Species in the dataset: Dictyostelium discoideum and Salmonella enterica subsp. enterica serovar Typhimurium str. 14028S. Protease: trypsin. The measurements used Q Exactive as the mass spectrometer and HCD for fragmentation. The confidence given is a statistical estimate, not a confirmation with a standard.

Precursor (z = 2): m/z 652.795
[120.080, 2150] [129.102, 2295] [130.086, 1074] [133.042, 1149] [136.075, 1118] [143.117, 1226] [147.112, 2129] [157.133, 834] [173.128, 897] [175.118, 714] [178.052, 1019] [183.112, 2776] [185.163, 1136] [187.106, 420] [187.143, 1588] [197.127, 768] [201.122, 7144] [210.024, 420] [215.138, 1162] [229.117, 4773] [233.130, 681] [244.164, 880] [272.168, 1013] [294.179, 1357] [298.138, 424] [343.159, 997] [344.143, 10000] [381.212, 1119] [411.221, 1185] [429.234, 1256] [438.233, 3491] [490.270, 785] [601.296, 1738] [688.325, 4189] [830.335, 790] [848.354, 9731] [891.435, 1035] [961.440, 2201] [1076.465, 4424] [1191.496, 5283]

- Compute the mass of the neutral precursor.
  1303.575 Da, the result of (m/z minus 1.00728) times 2.

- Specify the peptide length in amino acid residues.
  Residue count: 11.

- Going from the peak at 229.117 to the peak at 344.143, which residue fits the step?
  The separation is 115.026, consistent with aspartate (D) at residue mass 115.027.

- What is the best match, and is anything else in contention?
  IDDIC[Carbamidomethyl]SYGSFK (confident, 99%)

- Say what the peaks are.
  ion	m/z
F immonium	120.080
y(1)-H2O	129.102
y(1)-NH3	130.086
C(cam) immonium	133.042
Y immonium	136.075
y(1)	147.112
a(2)	201.122
b(2)	229.117
y(2)	294.179
b(3)	344.143
y(3)	381.212
y(4)	438.233
y(5)	601.296
y(6)	688.325
y(7)	848.354
y(8)	961.440
y(9)	1076.465
y(10)	1191.496

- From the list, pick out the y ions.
  y1, y2, y3, y4, y5, y6, y7, y8, y9 and y10.